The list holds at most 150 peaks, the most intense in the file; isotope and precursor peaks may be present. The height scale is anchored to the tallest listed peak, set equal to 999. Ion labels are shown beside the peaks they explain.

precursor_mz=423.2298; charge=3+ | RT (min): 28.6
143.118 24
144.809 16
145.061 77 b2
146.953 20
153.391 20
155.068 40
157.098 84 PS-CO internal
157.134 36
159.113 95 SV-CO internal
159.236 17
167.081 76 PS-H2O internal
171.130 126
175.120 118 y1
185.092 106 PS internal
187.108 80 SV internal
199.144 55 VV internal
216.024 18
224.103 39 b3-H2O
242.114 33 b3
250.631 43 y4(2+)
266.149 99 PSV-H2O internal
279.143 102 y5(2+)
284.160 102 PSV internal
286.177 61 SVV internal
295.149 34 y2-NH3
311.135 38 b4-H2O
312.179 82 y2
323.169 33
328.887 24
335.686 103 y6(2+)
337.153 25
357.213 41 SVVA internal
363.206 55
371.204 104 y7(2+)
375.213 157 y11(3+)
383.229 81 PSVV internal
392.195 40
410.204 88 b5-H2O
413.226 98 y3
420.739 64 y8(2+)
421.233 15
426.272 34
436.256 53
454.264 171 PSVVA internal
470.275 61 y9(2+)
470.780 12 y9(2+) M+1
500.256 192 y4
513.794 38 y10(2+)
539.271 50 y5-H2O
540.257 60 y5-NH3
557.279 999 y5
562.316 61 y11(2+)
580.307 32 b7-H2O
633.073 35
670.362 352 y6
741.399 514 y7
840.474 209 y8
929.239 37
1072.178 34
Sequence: SGPSVVALGSTHR
Match probability: 99%
Precursor mass error: -0.4 ppm; Bond coverage: 11 of 12; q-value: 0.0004; Measured neutral mass: 1266.668 Da; Order taken from the database: S1-G2

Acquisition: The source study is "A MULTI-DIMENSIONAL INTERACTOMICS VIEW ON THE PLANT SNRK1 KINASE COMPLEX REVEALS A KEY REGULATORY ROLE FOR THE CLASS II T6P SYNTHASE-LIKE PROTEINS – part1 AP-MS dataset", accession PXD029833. The sample analysed here came from Arabidopsis thaliana. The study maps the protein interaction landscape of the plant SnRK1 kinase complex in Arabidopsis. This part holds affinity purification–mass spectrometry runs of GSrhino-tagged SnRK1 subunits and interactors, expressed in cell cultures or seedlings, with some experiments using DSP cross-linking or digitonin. Digestion: trypsin.